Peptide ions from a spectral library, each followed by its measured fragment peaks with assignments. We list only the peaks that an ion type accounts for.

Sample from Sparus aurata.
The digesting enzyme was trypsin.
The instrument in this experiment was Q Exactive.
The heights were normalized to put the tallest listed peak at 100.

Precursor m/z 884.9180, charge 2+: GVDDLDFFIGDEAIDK
129.102;99 a2
130.086;16 y1-NH3
147.113;28 y1
157.097;54 b2
201.087;9 int. EA
201.123;17 int. DL-CO
229.118;20 int. DL
235.108;12 int. DF-CO
262.139;41 y2
263.103;14 int. DF
272.124;28 b3
344.145;24 int. DDL
369.140;8 b4-H2O
373.135;33 int. GDEA
375.223;19 y3
387.151;28 b4
410.172;14 int. DFF
433.209;10 int. FIGD
446.261;40 y4
459.171;23 int. DDLD
472.240;18 a5
500.237;8 b5
575.303;27 y5
597.252;11 b6-H2O
615.259;11 b6
690.335;14 y6
747.353;100 y7
860.433;58 y8
1007.507;44 y9
1154.571;35 y10
1269.598;51 y11
Reliability: 0.99